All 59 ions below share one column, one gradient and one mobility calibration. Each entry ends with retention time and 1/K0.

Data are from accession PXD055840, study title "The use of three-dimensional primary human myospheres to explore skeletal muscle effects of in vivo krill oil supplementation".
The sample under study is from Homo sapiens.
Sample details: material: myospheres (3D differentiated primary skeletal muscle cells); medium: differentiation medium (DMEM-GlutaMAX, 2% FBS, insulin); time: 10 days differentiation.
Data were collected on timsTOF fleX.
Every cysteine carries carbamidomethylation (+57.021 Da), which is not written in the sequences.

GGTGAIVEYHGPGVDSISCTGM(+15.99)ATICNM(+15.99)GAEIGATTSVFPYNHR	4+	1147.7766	31.8	1.158
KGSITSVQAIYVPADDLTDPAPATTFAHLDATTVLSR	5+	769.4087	36.3	1.032
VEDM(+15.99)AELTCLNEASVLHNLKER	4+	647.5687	29.3	0.878
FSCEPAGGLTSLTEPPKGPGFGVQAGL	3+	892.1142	36.0	0.969
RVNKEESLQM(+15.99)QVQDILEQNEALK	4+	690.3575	33.9	0.895
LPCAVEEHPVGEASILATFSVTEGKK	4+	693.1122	32.4	0.987
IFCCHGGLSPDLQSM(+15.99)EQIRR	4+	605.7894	20.9	0.893
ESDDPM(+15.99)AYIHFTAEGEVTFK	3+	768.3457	32.3	0.905
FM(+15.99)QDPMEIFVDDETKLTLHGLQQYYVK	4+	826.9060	41.7	1.044
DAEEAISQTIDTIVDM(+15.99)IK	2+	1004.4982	42.1	1.225
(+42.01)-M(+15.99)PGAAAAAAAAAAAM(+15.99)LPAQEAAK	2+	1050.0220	34.3	1.156
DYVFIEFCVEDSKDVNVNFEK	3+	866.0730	36.7	1.011
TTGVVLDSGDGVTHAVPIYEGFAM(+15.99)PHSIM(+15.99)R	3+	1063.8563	31.1	1.244
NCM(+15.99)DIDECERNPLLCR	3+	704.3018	20.7	0.868
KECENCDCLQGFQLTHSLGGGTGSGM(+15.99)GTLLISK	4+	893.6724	30.3	1.085
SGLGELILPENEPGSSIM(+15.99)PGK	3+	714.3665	33.4	0.866
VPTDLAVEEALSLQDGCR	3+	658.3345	35.0	0.880
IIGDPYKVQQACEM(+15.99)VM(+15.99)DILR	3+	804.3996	33.7	0.919
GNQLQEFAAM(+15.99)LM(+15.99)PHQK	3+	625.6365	31.4	0.865
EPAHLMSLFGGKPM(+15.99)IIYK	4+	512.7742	30.9	0.860
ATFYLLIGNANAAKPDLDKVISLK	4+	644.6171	36.3	0.898
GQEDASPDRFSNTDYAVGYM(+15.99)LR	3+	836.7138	25.6	0.936
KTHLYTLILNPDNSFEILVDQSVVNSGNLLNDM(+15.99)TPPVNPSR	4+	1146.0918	41.8	1.051
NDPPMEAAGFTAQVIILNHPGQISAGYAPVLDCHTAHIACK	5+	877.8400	35.3	1.072
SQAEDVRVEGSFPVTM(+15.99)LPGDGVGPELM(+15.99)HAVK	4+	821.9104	30.9	1.053
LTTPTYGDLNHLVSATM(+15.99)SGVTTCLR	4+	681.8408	34.2	0.951
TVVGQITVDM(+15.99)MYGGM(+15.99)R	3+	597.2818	30.3	0.856
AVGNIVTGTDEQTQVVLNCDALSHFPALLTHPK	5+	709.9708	36.8	0.901
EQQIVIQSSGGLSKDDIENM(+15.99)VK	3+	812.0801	23.8	0.930
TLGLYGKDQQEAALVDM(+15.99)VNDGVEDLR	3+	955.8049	33.3	0.977
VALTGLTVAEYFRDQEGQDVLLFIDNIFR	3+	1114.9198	42.1	1.192
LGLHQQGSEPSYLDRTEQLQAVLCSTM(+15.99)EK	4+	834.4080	31.3	1.026
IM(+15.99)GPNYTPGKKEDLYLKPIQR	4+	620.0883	20.4	0.871
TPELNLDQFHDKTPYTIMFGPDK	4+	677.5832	34.2	0.900
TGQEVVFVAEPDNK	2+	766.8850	23.4	0.998
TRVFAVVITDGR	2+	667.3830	25.3	0.952
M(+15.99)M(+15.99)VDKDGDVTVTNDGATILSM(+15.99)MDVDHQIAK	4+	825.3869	30.8	1.018
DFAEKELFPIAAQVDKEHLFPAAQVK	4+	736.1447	35.2	0.957
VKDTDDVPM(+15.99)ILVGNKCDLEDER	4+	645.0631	24.6	0.868
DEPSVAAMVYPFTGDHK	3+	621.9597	33.5	0.913
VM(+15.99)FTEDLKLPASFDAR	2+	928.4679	32.4	1.158
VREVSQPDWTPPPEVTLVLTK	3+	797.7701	34.8	0.904
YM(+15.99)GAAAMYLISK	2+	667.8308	28.7	0.917
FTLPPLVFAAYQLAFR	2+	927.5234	42.1	1.136
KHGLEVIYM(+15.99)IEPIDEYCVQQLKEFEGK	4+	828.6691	33.8	0.986
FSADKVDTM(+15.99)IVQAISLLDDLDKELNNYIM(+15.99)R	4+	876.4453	42.1	1.049
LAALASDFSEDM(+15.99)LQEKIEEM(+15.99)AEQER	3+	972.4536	33.4	1.137
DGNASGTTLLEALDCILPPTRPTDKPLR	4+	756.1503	40.8	0.933
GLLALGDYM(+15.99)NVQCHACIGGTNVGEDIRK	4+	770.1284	29.4	0.990
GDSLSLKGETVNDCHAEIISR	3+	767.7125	20.7	0.983
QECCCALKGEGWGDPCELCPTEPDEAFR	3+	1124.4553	30.2	1.048
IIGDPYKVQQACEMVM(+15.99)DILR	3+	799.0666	38.8	0.915
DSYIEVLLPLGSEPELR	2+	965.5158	41.8	1.150
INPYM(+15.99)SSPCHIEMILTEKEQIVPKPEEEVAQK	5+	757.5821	30.4	0.975
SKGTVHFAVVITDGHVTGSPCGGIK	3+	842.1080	22.8	1.036
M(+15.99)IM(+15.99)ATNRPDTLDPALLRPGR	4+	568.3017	23.6	0.860
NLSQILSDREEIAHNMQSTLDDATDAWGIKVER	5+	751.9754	38.6	0.947
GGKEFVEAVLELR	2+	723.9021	34.6	0.998
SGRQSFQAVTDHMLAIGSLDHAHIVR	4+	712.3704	24.5	0.963